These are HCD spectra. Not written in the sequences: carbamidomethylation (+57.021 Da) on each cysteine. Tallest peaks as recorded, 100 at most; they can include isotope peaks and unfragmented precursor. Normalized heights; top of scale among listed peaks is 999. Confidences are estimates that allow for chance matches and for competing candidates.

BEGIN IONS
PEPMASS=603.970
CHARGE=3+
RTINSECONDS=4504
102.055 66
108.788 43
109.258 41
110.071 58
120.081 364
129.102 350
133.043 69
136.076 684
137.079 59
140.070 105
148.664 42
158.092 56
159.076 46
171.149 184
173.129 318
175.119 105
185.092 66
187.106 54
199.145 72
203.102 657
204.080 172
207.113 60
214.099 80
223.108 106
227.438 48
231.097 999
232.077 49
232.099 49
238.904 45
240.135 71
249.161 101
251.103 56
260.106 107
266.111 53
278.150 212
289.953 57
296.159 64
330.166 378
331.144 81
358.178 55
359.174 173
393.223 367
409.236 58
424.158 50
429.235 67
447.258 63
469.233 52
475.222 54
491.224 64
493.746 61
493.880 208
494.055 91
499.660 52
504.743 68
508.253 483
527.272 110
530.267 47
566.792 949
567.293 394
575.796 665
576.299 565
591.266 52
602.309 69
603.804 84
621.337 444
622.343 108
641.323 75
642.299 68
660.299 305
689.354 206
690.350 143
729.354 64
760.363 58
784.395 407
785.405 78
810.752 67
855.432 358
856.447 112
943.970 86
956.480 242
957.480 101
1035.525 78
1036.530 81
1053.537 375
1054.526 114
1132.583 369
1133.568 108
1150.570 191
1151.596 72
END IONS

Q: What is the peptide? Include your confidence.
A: TEVVCAPPTAYIDFAR (prob. 99%)

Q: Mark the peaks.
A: y1 = 175.119; y3 = 393.223; y4 = 508.253; y5 = 621.337; y6 = 784.395; y7 = 855.432; y8 = 956.480; y9 = 1053.537; y9^2 = 527.272; y10 = 1150.570; y10^2 = 575.796; b2 = 231.097; b3 = 330.166; b4 = 429.235; b6 = 660.299; y1-17 = 158.092; y4-17 = 491.224; y9-18 = 1035.525; y10-18 = 1132.583; y10-17 = 1133.568; y10-18^2 = 566.792; y11-18^2 = 602.309; b6-18 = 642.299; a2 = 203.102; VV-28 internal = 171.149; VV internal = 199.145; CA-28 internal = 204.080; CA internal = 232.077; VC internal = 260.106; PPT-18 internal = 278.150; PPT internal = 296.159; VCA internal = 331.144; VVC internal = 359.174; Imm-E = 102.055; Imm-F = 120.081; Imm-C(cam) = 133.043; Imm-Y = 136.076; Imm-Y isotope = 137.079; b2 isotope = 232.099; y10-18^2 isotope = 567.293; y10^2 isotope = 576.299; y5 isotope = 622.343; y6 isotope = 785.405; y8 isotope = 957.480; y9-18 isotope = 1036.530

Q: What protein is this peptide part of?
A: Triosephosphate isomerase (TPI1, P60174), residues 38 to 53.

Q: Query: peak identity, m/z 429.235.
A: The m/z 429.235 peak is b4, meaning the first 4 residues (TEVV), charge 1+.

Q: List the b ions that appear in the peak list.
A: b2, b3, b4 and b6.